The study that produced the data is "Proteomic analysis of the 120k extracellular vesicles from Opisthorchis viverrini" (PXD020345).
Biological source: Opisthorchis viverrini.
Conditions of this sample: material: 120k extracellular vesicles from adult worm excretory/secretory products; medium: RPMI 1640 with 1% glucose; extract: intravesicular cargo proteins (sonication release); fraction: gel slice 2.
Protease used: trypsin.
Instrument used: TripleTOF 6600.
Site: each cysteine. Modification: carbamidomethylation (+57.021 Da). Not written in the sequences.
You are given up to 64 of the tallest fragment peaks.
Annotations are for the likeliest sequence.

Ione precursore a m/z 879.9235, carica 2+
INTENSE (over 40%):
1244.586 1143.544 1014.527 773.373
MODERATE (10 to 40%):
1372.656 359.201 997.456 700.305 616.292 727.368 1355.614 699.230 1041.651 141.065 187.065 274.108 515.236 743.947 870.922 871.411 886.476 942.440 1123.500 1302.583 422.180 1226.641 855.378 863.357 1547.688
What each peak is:
mz,ion
773.373,y7
886.476,y8 +I
1014.527,y9 +Q
1143.544,y10 +E
1244.586,y11 +T
1372.656,y12 +Q
274.108,b3 +ASD
515.236,b5 +LQ
616.292,b6 +T
997.456,y9-NH3
1355.614,y12-NH3
141.065,b2-H2O
855.378,b8-H2O
870.922,parent-H2O^2+
871.411,parent-NH3^2+
First choice: ASDLQTEQISYTSSTK (90%)
Modifications: none
Molecular formula: C73H119N19O31
Theoretical neutral mass: 1757.8319 Da
Error: +0.3 ppm
Matched intensity: 68%
Bond coverage: 7 of 15
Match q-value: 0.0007
Precursor neutral mass: 1757.832 Da
Stretches of unproven order: A1-D3, S10-K16